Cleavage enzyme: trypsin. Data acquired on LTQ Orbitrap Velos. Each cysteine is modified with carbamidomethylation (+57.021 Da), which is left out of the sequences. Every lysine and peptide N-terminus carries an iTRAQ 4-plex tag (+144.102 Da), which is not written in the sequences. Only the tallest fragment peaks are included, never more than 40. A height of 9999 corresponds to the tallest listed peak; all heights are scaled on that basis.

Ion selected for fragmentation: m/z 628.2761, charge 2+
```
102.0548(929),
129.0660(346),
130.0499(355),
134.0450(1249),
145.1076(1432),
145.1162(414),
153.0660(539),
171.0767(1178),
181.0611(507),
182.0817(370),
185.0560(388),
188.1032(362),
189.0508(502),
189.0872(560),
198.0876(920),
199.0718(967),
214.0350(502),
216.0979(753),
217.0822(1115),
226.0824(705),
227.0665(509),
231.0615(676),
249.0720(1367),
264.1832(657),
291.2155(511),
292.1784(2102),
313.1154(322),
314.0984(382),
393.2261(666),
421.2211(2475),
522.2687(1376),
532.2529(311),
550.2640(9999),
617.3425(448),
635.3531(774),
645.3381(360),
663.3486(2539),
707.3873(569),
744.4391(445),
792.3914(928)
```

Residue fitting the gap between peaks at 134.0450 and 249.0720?
gap=115.0270; residue=aspartate (D); residue mass=115.0269

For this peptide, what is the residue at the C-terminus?
Aspartate, written D.

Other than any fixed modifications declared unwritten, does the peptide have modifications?
No reportable modification.

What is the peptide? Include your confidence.
FEELENTDD (firm, 99%)

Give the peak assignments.
134.0450,y1
249.0720,y2
292.1784,b1
421.2211,b2
550.2640,b3
663.3486,b4
792.3914,b5
231.0615,y2-H2O
532.2529,b3-H2O
645.3381,b4-H2O
264.1832,a1
393.2261,a2
522.2687,a3
635.3531,a4
188.1032,internal NT-CO
189.0872,internal TD-CO
198.0876,internal NT-H2O
199.0718,internal TD-H2O
216.0979,internal NT
217.0822,internal TD
102.0548,Imm-E

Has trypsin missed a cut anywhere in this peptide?
Missed cleavages: none.

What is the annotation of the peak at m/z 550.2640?
The m/z 550.2640 peak is b3, meaning the first 3 residues (FEE), charge 1+.

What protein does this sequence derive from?
Mesoderm induction early response protein 1 (MIER1, Q8N108), residues 504 to 512.